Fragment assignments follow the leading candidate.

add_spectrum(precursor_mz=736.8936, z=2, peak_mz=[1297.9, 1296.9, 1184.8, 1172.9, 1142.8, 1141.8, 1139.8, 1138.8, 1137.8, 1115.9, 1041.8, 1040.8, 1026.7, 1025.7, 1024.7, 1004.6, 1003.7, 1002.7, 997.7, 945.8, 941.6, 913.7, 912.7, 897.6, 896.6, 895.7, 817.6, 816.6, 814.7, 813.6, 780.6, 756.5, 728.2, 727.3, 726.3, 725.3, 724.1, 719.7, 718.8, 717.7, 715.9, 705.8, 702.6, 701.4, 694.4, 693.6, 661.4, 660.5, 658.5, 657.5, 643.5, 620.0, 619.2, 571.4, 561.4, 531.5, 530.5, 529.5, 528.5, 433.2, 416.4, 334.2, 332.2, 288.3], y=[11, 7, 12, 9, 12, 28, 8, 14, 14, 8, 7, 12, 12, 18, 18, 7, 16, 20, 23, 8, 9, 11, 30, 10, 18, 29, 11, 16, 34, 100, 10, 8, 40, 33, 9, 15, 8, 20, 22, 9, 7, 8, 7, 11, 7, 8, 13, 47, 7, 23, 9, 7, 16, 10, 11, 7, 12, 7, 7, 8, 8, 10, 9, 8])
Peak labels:
332.2 b2+
433.2 b3+
528.5 y5+
561.4 b4+
571.4 y11++
643.5 b5-NH3+
657.5 y6+
658.5 y6+ M+1
660.5 b5+
661.4 b5+ M+1
728.2 precursor-H2O++
756.5 y7+
813.6 y8+
814.7 y8+ M+1
816.6 b7+
912.7 y9+
913.7 y9+ M+1
1040.8 y10+
1141.8 y11+
1142.8 y11+ M+1
Match: W[Dioxidation]ITQVGVENIGPK
How sure: very likely, 90%
Modifications: dioxidation on W1
Molecular formula: C66H105N17O21
Theoretical neutral mass: 1471.7671 Da
Mass error: +3.8 ppm
Share of listed intensity explained: 45%
Cleavages seen: 7 of 12

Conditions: Sample: Selaginella moellendorffii. The sample: run type: fraction series; material: green tissue; extract: native protein extract, size exclusion chromatography; fraction: SEC fraction 06. Cleavage enzyme: trypsin. The instrument in this experiment was Orbitrap Fusion Lumos. Expect fragment mass errors of up to 0.5 m/z.